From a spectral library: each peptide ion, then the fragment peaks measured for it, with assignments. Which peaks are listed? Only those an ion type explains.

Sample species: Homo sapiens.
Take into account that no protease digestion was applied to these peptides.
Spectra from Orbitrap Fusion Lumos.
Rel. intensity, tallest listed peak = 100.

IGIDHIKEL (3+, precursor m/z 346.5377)
• (102.055 9) <immonium E>
• (110.071 19) <immonium H>
• (132.102 19) <y1>
• (143.118 100) <a2>
• (171.113 12) <b2>
• (223.155 10) <int HI-CO>
• (225.098 12) <int DH-CO>
• (242.186 5) <int IK>
• (243.133 24) <y2-H2O>
• (251.149 12) <int HI>
• (253.093 57) <int DH>
• (286.139 5) <int GID>
• (320.193 5) <y5(2+)>
• (366.176 44) <int IDH>
• (368.702 4) <y6-H2O(2+)>
• (371.228 5) <y3-H2O>
• (389.239 15) <y3>
• (423.197 39) <int GIDH>
• (494.271 10) <int DHIK>
• (508.287 33) <a5>
• (518.273 4) <b5-H2O>
• (536.281 42) <b5>
• (639.379 4) <y5>
• (754.408 30) <y6>
Estimated probability: 99%

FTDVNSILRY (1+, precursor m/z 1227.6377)
• (120.080 4) <immonium F>
• (202.082 3) <int NS>
• (214.118 3) <int VN>
• (297.154 3) <int NSI-H2O>
• (315.165 5) <int NSI>
• (338.181 4) <y2>
• (364.149 14) <b3>
• (435.224 6) <a4>
• (451.265 6) <y3>
• (463.216 6) <b4>
• (564.349 4) <y4>
• (577.259 5) <b5>
• (646.281 10) <b6-H2O>
• (647.264 4) <b6-NH3>
• (651.382 6) <y5>
• (664.292 8) <b6>
• (748.396 7) <y6-NH3>
• (759.365 6) <b7-H2O>
• (864.492 100) <y7>
• (979.516 7) <y8>
• (1018.570 5) <a9>
• (1046.561 17) <b9>
• (1209.625 16) <prec-H2O>
• (1210.607 11) <prec-NH3>
Estimated probability: 99%

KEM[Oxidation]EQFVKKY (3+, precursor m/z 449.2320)
• (120.081 23) <immonium F>
• (136.076 33) <immonium Y>
• (182.081 9) <y1>
• (240.134 4) <b2-H2O>
• (310.175 19) <y2>
• (438.269 19) <y3>
• (534.222 17) <b4>
• (537.338 19) <y4>
• (645.253 7) <b5-NH3>
• (662.279 15) <b5>
• (684.405 22) <y5>
• (795.439 15) <y6-NH3>
• (1024.544 12) <y8-CH4SO>
• (1036.513 8) <b8>
• (1088.541 7) <y8>
• (1153.582 19) <y9-CH4SO>
• (1199.573 12) <y9-H2O>
• (1217.584 15) <y9>
• (1345.678 100) <prec>
Estimated probability: 99%

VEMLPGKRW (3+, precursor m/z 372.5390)
• (159.091 3) <immonium W>
• (201.123 7) <a2>
• (229.118 2) <b2>
• (439.277 2) <int PGKR>
• (546.313 11) <y4>
• (626.340 4) <y5-NH3>
• (643.366 100) <y5>
• (756.449 13) <y6>
• (998.519 7) <y8-H2O>
• (1016.532 3) <y8>
Estimated probability: 99%

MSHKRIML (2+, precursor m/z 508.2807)
• (110.071 2) <immonium H>
• (191.084 1) <a2>
• (338.127 1) <b3-H2O>
• (356.138 2) <b3>
• (532.326 4) <y4>
• (660.421 11) <y5>
• (725.424 3) <a6>
• (753.417 6) <b6>
• (797.479 33) <y6>
• (866.445 2) <b7-H2O>
• (866.501 1) <y7-H2O>
• (884.455 10) <b7>
• (884.517 18) <y7>
• (1015.551 100) <prec>
Estimated probability: 99%